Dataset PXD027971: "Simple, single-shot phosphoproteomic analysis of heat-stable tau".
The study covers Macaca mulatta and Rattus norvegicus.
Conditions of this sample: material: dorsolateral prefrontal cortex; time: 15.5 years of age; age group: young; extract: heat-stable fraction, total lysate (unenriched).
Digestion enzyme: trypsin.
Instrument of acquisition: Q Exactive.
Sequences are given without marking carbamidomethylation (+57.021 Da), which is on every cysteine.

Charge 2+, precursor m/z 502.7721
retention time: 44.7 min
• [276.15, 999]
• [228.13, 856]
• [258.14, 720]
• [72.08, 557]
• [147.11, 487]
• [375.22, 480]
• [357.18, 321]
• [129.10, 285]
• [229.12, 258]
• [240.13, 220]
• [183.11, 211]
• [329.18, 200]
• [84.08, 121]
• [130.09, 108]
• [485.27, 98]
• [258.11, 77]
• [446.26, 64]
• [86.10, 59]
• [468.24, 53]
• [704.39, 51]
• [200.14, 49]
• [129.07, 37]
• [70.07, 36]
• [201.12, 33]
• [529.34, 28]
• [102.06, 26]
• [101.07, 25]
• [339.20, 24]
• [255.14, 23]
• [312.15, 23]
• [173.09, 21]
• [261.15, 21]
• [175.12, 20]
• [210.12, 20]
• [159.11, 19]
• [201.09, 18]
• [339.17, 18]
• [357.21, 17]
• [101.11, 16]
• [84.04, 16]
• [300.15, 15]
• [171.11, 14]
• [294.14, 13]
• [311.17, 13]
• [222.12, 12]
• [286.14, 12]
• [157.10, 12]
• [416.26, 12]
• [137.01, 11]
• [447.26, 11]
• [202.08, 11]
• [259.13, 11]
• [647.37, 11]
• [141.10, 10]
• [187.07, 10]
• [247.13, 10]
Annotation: y1 at 147.11, y2 at 261.15, y4 at 447.26, y6 at 647.37, y7 at 704.39, b3 at 202.08, y1-H2O at 129.10, y1-NH3 at 130.09, imm. V at 72.08, imm. K-NH3 at 84.08, imm. L/I at 86.10, imm. K at 101.11
Proposed sequence: GGSVGSLSVNK
How sure: 0.85
Could also be: something unlisted 0.15
Modified residues: none | Molecular formula: C41H73N13O16 | Calculated monoisotopic mass: 1003.5298 Da | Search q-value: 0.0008 | Observed mass: 1003.530 Da